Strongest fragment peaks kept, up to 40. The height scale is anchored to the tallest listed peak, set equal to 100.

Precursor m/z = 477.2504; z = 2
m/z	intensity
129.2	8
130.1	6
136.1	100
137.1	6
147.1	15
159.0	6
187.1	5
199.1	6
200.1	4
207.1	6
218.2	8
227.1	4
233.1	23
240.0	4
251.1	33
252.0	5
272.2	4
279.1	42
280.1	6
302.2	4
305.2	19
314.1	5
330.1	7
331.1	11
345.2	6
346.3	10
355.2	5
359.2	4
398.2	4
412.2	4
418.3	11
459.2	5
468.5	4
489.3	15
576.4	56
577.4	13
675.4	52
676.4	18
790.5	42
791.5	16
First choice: YDVSALSAK
P(correct): 99%
Mods: none
Monoisotopic mass: 952.4866 Da
Error: -0.3 ppm
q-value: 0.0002
From protein: Phage tail region protein (Ccel_1502, B8I228)
Residues: 119-127
Neutral mass: 952.486 Da
Stretches of unproven order: none
Peak assignments:
129.2	8	y1-H2O
130.1	6	unknown
136.1	100	unknown
137.1	6	unknown
147.1	15	y1
159.0	6	unknown
187.1	5	unknown
199.1	6	unknown
200.1	4	unknown
207.1	6	unknown
218.2	8	y2
227.1	4	unknown
233.1	23	unknown
240.0	4	unknown
251.1	33	a2
252.0	5	unknown
272.2	4	unknown
279.1	42	b2
280.1	6	unknown
302.2	4	unknown
305.2	19	y3
314.1	5	unknown
330.1	7	unknown
331.1	11	unknown
345.2	6	unknown
346.3	10	unknown
355.2	5	unknown
359.2	4	unknown
398.2	4	unknown
412.2	4	unknown
418.3	11	y4
459.2	5	unknown
468.5	4	unknown
489.3	15	y5
576.4	56	y6
577.4	13	y6+i
675.4	52	y7
676.4	18	y7+i
790.5	42	y8
791.5	16	y8+i

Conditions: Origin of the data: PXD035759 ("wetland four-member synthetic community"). Sample conditions: organism: Ruminiclostridium cellulolyticum + Desulfovibrio vulgaris + Methanospirillum hungatei + Methanosaeta concilii; strain: H10 + Hildenborough + JF-1 + GP6; material: cells (quad-culture cell pellet); medium: modified VM medium with 10 g/L cellulose. The proteins were cleaved with trypsin. Instrument: LTQ Orbitrap Elite (fragmentation by HCD). Fragments were measured at unit resolution, so match them within 0.5 m/z.